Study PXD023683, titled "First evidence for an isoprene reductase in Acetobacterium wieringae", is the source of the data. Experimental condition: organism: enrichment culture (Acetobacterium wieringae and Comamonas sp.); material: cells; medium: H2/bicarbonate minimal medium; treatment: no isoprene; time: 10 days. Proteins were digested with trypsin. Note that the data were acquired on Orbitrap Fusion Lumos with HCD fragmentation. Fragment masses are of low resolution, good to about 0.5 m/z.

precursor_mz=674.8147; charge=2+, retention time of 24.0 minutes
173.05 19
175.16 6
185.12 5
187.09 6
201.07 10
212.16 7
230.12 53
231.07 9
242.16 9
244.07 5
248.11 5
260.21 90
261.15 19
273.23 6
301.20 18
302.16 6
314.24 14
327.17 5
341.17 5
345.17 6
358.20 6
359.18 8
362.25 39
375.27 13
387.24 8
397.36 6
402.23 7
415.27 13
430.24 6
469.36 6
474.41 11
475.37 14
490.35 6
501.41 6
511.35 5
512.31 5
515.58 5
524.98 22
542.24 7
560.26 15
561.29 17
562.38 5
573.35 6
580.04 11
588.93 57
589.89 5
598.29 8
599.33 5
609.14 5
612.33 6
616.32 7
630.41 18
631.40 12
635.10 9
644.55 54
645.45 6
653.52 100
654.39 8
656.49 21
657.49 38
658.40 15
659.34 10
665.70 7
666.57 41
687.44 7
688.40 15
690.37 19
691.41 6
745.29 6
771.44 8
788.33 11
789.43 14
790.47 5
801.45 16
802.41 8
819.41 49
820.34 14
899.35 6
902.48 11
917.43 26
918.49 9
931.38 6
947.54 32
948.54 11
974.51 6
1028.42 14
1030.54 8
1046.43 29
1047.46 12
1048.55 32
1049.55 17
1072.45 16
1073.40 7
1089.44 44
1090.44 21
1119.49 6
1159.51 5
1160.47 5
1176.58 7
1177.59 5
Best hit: (+43.01)-EGATKEEADDIK
Probability correct: 90%
Molecular formula: C54H89N15O25; Calculated mass: 1347.6154 Da; Share of listed intensity explained: 46%; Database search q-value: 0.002; Measured neutral mass: 1347.615 Da
Annotated peaks: {"b1": 173.05, "b2-H2O": 212.16, "b2": 230.12, "y2-H2O": 242.16, "y2": 260.21, "a3": 273.23, "b3": 301.20, "y3-NH3": 358.20, "y3": 375.27, "b4": 402.23, "y8 2+": 474.41, "y4": 490.35, "b5-H2O": 512.31, "y9 2+": 524.98, "y10 2+": 560.26, "y5": 561.29, "y5 13C": 562.38, "y11 2+": 588.93, "y6": 690.37, "y6 13C": 691.41, "b7-NH3": 771.44, "b7": 788.33, "y7": 819.41, "y7 13C": 820.34, "y8": 947.54, "y8 13C": 948.54, "b9": 974.51, "y9-H2O": 1030.54, "y9": 1048.55, "y9 13C": 1049.55, "b10-NH3": 1072.45, "b10-NH3 13C": 1073.40, "b10": 1089.44, "b10 13C": 1090.44, "y10": 1119.49, "y11-NH3": 1159.51, "y11-NH3 13C": 1160.47, "y11": 1176.58, "y11 13C": 1177.59}